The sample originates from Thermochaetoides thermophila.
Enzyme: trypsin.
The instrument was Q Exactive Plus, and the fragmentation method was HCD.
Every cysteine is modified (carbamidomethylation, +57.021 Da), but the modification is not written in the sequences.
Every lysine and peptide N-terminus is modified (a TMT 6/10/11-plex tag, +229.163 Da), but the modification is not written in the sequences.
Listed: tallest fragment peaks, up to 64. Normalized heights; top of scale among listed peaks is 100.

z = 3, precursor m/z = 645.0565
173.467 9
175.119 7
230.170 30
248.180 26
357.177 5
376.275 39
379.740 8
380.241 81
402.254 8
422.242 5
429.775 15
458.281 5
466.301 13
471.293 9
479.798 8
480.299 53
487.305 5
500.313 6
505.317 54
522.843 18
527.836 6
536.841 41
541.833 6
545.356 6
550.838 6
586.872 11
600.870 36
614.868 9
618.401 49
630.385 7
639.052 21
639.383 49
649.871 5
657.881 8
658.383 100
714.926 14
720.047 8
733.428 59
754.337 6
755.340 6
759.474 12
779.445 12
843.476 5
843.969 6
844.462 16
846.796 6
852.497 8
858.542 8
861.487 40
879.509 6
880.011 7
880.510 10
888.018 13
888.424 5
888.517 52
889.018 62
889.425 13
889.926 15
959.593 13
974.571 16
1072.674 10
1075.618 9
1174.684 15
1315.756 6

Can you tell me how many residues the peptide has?
The peptide has 11 residues.

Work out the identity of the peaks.
ion	m/z
y1	376.275
y2	505.317
y3	618.401
y4	733.428
y5	861.487
y6	974.571
y7	1075.618
y8	1174.684
b3	759.474
b3^2	380.241
b4	858.542
b4^2	429.775
b5	959.593
b5^2	480.299
b6	1072.674
b6^2	536.841
b7^2	600.870
b8	1315.756
b8^2	658.383
b9^2	714.926
b10^2	779.445
y2-H2O	487.305
y5-H2O	843.476
y5-NH3	844.462
y5-H2O^2	422.242
b5-H2O^2	471.293
b6-H2O^2	527.836
b8-NH3^2	649.871
precursor-H2O^3	639.052
precursor-NH3^3	639.383
internal LQD	357.177
cleaved tag	230.170

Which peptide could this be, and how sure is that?
- KGDVTLQDIEK | firm

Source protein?
rRNA methyltransferase 2, mitochondrial (CTHT_0045220, G0S9B4, Chaetomium thermophilum), residues 991 to 1001.

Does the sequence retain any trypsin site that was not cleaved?
1 missed: after K1.

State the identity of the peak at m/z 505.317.
Peak at m/z 505.317, assigned y2: the last 2 residues (EK), charge 1+.